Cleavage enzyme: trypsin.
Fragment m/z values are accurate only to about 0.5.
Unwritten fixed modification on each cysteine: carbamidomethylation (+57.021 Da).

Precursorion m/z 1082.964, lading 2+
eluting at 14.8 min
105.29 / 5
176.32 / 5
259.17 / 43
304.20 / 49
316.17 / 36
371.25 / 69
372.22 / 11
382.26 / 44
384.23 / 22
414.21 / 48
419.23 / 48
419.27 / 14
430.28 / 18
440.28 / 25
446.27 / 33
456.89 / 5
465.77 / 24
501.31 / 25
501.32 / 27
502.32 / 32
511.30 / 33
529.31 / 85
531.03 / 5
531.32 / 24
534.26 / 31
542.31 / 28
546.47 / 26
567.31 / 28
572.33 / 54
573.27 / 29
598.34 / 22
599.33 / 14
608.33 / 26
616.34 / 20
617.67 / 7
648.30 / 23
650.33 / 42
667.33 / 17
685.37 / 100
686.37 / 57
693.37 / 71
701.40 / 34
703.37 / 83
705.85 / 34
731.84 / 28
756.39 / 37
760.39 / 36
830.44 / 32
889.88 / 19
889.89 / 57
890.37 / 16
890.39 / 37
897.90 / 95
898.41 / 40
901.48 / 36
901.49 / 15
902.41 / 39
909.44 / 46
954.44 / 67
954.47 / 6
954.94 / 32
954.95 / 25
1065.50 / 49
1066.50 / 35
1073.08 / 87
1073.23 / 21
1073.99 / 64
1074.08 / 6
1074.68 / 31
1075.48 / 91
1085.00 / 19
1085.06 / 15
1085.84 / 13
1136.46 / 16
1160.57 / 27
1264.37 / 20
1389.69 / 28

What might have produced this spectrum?
* AWLGTSSPTGAMDNQNDDER (very high, 99%)

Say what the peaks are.
685.37 -> b7-H2O | 897.90 -> y17++ | 529.31 -> b5 | 703.37 -> b7 | 371.25 -> b3 | 954.44 -> y18++ | 686.37 -> b7-H2O 13C | 304.20 -> y2 | 419.23 -> y3 | 890.39 -> y7 | 901.48 -> b9 | 511.30 -> b5-H2O | 534.26 -> y4 | 731.84 -> y13++ | 1389.69 -> b14 | 501.32 -> a5 | 1160.57 -> b12 | 648.30 -> y5 | 598.34 -> b6-H2O | 616.34 -> b6 | 1264.37 -> y11 | 1136.46 -> y9 | 372.22 -> b3 13C

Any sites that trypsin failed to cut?
None were missed.